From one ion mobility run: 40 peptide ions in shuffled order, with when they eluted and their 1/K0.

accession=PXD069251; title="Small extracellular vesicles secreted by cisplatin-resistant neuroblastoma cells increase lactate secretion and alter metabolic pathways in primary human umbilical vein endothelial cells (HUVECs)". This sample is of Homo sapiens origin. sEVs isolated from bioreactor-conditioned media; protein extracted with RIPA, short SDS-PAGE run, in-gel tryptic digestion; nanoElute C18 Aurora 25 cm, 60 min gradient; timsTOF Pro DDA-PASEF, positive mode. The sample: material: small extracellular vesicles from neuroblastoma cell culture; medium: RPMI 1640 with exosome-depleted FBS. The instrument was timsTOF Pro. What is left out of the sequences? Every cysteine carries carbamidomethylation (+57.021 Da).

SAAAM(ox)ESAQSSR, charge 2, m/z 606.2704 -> 1/K0 0.867, RT 8.9 min
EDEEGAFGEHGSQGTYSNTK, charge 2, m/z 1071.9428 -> 1/K0 1.136, RT 14.5 min
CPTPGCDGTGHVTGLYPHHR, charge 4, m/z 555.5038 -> 1/K0 0.853, RT 14.8 min
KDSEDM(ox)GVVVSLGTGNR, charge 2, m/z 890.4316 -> 1/K0 1.063, RT 21.7 min
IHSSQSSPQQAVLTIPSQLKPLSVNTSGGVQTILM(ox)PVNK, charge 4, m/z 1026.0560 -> 1/K0 1.225, RT 45.9 min
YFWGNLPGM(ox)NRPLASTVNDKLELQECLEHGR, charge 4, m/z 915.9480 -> 1/K0 1.091, RT 39.8 min
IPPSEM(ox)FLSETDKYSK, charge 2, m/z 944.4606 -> 1/K0 1.164, RT 27.9 min
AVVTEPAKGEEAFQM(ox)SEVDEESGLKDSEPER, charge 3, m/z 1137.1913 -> 1/K0 1.097, RT 27.2 min
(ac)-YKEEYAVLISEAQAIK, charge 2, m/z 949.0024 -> 1/K0 1.147, RT 47.0 min
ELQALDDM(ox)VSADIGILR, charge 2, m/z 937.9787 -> 1/K0 1.131, RT 46.6 min
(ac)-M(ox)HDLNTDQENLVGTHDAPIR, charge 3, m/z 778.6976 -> 1/K0 0.975, RT 25.6 min
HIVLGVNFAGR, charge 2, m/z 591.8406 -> 1/K0 0.913, RT 28.8 min
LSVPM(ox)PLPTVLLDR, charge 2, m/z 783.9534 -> 1/K0 1.048, RT 47.8 min
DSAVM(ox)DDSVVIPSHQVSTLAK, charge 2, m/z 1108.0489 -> 1/K0 1.220, RT 29.6 min
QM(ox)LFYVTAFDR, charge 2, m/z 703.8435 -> 1/K0 0.980, RT 41.1 min
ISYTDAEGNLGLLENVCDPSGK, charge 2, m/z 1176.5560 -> 1/K0 1.242, RT 42.9 min
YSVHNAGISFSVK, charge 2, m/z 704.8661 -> 1/K0 0.987, RT 25.5 min
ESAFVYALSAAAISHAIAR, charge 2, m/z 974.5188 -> 1/K0 1.291, RT 48.7 min
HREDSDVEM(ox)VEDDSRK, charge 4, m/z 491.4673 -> 1/K0 0.784, RT 10.3 min
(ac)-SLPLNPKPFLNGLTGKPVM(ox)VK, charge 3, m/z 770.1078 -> 1/K0 1.026, RT 46.6 min
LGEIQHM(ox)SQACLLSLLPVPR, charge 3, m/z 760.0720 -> 1/K0 0.889, RT 48.2 min
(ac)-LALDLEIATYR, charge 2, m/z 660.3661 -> 1/K0 0.993, RT 50.3 min
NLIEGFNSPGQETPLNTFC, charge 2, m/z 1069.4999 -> 1/K0 1.187, RT 50.1 min
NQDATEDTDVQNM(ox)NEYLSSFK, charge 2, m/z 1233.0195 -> 1/K0 1.237, RT 31.3 min
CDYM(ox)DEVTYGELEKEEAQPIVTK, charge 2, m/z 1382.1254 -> 1/K0 1.315, RT 33.4 min
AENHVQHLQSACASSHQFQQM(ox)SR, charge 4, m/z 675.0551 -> 1/K0 0.950, RT 11.5 min
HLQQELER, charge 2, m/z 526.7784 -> 1/K0 0.871, RT 10.4 min
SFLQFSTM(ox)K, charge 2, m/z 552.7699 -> 1/K0 0.861, RT 29.1 min
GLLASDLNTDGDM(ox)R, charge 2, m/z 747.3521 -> 1/K0 1.007, RT 26.7 min
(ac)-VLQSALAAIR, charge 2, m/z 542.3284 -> 1/K0 0.908, RT 48.0 min
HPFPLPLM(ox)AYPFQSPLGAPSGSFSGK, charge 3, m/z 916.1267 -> 1/K0 0.950, RT 49.6 min
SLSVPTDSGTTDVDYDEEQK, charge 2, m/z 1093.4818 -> 1/K0 1.171, RT 27.1 min
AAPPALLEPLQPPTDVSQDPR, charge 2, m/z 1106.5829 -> 1/K0 1.217, RT 42.1 min
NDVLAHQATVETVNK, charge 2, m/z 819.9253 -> 1/K0 1.071, RT 17.2 min
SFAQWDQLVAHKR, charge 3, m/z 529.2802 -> 1/K0 0.785, RT 27.6 min
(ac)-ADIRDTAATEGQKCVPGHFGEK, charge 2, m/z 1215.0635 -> 1/K0 1.408, RT 31.8 min
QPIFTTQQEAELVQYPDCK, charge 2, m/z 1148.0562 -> 1/K0 1.258, RT 37.9 min
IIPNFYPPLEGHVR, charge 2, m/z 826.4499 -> 1/K0 1.071, RT 36.7 min
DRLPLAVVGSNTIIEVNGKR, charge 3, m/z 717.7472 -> 1/K0 1.004, RT 36.2 min
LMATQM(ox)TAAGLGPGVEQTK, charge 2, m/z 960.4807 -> 1/K0 1.124, RT 25.3 min